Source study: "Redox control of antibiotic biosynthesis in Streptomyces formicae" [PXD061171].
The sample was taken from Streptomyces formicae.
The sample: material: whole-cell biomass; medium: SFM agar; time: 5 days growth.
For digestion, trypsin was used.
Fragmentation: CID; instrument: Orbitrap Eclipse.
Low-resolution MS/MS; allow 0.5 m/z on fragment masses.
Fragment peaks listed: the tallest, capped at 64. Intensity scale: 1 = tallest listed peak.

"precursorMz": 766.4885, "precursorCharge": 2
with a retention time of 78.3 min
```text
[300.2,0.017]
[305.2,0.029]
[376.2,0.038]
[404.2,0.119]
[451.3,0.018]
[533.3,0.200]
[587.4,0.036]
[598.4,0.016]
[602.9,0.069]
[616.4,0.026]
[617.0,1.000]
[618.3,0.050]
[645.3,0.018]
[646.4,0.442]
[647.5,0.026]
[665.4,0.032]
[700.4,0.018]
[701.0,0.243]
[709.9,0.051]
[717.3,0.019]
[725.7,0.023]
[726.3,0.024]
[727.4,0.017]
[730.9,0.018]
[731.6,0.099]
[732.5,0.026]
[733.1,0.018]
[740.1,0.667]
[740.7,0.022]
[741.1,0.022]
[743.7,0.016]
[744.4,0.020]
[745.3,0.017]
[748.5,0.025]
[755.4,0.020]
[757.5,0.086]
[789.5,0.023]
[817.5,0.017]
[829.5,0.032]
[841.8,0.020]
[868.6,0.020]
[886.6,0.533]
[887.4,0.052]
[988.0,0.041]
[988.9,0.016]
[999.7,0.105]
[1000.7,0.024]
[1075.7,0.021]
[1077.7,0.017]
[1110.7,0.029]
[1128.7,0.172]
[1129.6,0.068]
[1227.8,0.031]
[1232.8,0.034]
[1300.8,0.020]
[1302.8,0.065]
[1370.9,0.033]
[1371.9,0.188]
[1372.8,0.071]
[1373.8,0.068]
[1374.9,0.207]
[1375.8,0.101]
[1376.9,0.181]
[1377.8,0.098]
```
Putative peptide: (tmtpro)-VELPGK(tmtpro)PAL (almost certain, 99%)
Matched intensity: 56%
Cleavages seen: 7 of 8
Protein's organism: Streptomyces formicae
Stretches of unproven order: G5-K6
Assigned peaks: {"300.2": "y3", "376.2": "a1", "404.2": "b1", "533.3": "b2", "617.0": "b6 2+", "618.3": "a3", "646.4": "b3", "647.5": "b3 M+1", "665.4": "b7 2+", "701.0": "b8 2+", "757.5": "prec-H2O 2+", "789.5": "y5", "868.6": "y6-H2O", "886.6": "y6", "887.4": "y6 M+1", "999.7": "y7", "1000.7": "y7 M+1", "1110.7": "y8-H2O", "1128.7": "y8", "1129.6": "y8 M+1", "1232.8": "b6"}